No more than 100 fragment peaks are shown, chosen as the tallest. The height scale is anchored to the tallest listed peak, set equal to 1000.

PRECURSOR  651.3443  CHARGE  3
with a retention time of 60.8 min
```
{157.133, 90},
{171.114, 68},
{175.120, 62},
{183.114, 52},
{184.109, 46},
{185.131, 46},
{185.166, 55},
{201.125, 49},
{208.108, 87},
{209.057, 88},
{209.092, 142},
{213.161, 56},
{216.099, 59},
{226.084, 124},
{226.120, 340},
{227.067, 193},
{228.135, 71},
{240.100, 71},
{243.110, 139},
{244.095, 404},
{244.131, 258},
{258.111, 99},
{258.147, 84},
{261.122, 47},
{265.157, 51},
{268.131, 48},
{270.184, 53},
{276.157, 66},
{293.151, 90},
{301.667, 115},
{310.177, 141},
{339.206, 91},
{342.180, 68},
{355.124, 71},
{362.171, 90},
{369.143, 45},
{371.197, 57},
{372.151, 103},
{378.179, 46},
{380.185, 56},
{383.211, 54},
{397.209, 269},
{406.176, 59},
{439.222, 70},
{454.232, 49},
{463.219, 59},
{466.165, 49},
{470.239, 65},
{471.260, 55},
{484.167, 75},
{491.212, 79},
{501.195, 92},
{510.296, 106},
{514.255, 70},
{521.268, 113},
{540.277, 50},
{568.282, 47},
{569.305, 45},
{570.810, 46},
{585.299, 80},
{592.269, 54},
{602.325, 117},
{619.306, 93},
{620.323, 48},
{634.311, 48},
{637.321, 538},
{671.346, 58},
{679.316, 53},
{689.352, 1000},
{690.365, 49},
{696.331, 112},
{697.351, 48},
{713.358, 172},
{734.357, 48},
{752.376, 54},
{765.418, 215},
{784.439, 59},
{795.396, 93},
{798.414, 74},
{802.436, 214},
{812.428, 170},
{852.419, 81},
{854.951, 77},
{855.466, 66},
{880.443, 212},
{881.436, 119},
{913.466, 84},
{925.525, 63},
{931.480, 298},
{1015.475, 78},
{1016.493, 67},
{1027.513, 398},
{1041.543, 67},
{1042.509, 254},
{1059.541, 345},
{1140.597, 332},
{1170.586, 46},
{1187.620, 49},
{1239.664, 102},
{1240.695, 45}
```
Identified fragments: {"276.157": "y2", "439.222": "y3", "540.277": "y4", "637.321": "y5", "765.418": "y6", "383.211": "y6^2", "880.443": "y7", "1027.513": "y8", "514.255": "y8^2", "1140.597": "y9", "570.810": "y9^2", "1239.664": "y10", "620.323": "y10^2", "798.414": "y13^2", "854.951": "y14^2", "244.131": "b2", "471.260": "b4", "585.299": "b5", "293.151": "b5^2", "713.358": "b6", "812.428": "b7", "925.525": "b8", "1187.620": "b10", "258.147": "y2-18", "619.306": "y5-18", "226.120": "b2-18", "339.206": "b3-18", "454.232": "b4-17", "568.282": "b5-17", "696.331": "b6-17", "795.396": "b7-17", "1170.586": "b10-17", "784.439": "a7", "342.180": "LNN internal", "362.171": "PTY internal", "470.239": "LNNQ internal", "491.212": "PTYE internal"}
Best hit: DKLNNQVLFDKPTYEK, probability 99%
Molecular formula: C88H138N22O28
Monoisotopic mass: 1951.0051 Da
Backbone bonds with an ion: 13 of 15
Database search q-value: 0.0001
Protein's organism: Bombyx mori

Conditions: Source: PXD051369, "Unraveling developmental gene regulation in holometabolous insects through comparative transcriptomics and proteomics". The sample is from Bombyx mori. Experimental condition: material: whole animal; time: egg, freshly laid (white); stage: egg. The proteins had been digested by trypsin. Fragment spectra were generated by HCD and measured on Orbitrap Exploris 480.